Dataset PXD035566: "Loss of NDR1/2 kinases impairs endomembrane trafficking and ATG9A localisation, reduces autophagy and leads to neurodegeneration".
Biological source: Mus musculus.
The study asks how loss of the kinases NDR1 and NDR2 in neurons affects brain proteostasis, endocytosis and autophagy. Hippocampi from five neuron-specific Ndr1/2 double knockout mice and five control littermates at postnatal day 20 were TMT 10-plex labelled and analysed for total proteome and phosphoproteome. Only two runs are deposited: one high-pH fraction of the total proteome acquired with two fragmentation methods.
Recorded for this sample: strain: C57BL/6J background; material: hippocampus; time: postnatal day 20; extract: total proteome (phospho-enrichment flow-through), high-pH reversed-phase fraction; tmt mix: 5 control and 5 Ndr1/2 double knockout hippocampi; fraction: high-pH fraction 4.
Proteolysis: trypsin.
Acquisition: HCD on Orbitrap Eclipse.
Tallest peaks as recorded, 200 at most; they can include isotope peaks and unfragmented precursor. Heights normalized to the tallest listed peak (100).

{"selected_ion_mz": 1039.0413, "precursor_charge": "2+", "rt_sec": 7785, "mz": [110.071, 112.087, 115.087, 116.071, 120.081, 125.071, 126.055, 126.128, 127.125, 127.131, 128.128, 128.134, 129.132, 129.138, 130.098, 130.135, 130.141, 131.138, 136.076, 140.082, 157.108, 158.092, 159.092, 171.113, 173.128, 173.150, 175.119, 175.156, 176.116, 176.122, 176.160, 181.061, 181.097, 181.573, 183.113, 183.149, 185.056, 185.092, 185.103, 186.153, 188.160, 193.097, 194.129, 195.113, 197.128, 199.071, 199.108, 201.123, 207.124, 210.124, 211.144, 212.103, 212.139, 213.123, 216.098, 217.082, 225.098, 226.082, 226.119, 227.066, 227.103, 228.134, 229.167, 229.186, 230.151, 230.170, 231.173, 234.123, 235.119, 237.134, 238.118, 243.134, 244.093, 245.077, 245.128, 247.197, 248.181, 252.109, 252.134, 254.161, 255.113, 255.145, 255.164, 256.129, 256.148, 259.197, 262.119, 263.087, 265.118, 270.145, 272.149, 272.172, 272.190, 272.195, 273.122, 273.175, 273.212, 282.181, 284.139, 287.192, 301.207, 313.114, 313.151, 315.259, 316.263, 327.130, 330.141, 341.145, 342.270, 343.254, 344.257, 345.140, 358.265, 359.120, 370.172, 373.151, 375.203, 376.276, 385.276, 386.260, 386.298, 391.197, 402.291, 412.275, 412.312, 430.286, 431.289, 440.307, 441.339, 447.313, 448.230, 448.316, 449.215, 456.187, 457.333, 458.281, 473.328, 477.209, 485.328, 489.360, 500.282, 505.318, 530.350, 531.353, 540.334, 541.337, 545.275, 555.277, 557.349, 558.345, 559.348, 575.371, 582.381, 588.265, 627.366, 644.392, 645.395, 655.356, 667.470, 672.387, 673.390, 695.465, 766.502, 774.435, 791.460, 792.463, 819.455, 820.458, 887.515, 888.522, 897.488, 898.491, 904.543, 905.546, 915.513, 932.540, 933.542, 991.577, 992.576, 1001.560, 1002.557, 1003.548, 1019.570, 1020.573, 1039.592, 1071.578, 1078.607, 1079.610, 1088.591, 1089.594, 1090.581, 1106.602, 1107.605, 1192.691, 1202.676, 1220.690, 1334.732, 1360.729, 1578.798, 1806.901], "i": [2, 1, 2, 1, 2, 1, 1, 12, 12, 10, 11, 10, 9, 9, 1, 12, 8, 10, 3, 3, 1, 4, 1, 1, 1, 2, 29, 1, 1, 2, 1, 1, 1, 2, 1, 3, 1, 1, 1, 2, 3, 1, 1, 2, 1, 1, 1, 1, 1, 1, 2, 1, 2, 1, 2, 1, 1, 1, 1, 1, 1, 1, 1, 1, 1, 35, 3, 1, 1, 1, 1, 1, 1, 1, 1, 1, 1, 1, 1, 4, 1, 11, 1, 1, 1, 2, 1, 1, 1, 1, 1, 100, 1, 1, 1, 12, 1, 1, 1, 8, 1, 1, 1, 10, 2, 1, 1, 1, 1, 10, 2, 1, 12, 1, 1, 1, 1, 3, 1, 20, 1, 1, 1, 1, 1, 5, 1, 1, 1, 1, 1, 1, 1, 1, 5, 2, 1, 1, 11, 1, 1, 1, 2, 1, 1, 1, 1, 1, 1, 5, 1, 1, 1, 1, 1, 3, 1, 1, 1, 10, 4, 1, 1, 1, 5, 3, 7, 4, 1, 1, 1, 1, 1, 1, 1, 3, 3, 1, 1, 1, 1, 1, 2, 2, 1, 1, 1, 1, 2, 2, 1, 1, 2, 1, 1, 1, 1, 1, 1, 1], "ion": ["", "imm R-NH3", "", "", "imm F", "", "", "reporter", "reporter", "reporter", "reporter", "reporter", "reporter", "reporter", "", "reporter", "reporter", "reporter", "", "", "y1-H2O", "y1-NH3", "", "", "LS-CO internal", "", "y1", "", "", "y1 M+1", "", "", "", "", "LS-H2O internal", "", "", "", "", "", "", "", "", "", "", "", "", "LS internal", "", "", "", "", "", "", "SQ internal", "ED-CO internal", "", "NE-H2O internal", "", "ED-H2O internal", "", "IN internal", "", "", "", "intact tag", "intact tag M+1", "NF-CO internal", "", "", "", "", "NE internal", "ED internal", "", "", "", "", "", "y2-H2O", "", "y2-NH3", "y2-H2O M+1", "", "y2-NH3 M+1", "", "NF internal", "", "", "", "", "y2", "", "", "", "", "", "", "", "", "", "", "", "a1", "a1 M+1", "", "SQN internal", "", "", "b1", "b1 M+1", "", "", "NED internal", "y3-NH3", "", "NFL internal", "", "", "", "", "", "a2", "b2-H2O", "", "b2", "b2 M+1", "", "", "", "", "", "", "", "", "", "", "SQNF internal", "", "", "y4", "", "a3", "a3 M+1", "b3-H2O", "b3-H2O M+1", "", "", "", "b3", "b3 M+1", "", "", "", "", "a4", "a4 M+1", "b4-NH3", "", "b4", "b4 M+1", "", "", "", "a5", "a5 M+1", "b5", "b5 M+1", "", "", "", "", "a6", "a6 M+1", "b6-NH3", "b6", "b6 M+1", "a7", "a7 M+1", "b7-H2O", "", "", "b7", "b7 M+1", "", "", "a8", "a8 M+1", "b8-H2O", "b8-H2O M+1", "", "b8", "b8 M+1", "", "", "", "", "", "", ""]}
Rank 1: (tmt)-ISQNFLSSINEDIDPR
Estimated confidence: near certain
Modifications: a TMT 6/10/11-plex tag on the N-terminus; Molecular formula: C87[13C]4H146N23[15N]O31; Intensity explained: 71%; From protein: Active breakpoint cluster region-related protein (Abr, Q5SSL4); Protein positions: 273-288; Taxon: Mus musculus; Measured neutral mass: 2076.068 Da; Stretches of unproven order: I9-D12, I13-D14